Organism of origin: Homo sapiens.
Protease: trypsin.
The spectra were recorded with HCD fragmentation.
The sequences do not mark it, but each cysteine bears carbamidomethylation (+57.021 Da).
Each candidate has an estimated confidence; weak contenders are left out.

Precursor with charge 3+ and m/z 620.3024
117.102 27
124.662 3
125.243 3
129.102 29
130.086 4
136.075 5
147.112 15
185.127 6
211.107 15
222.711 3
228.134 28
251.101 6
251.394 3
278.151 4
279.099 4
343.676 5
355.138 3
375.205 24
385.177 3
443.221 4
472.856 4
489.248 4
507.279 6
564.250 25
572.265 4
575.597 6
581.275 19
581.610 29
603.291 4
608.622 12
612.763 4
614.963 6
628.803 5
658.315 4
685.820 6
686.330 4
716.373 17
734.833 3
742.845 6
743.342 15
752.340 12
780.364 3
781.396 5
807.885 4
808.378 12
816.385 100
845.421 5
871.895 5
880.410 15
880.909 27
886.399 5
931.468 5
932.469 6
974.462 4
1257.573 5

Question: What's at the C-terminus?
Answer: K, lysine.

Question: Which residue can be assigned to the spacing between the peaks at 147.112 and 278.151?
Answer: Taking the difference yields 131.039, in agreement with methionine (M), residue mass 131.040.

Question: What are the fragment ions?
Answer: 147.112 -> y1 +K, 278.151 -> y2 +M, 375.205 -> y3 +P, 489.248 -> y4 +N, 603.291 -> y5 +N, 716.373 -> y6 +L, 845.421 -> y7 +E, 974.462 -> y8 +E, 752.340 -> y12++, 816.385 -> y13++ +K, 880.410 -> y14++ +Q, 228.134 -> b2 +VQ, 443.221 -> b7++, 572.265 -> b9++ +EE, 628.803 -> b10++ +L, 685.820 -> b11++ +N, 742.845 -> b12++ +N, 129.102 -> y1-H2O, 130.086 -> y1-NH3, 743.342 -> y12-H2O++, 807.885 -> y13-NH3++, 871.895 -> y14-NH3++, 211.107 -> b2-NH3, 880.909 -> y14++ iso1

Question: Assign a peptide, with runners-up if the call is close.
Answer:
#1 VQKEREDEELNNPMK, almost certain

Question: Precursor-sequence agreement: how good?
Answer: The error is -2.0 ppm relative to the theoretical m/z of 620.3036.

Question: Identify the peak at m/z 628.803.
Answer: m/z 628.803 = b10++; the first 10 residues (VQKEREDEEL), charge 2+.

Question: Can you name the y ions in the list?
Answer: y1, y2, y3, y4, y5, y6, y7, y8, y12, y13 and y14.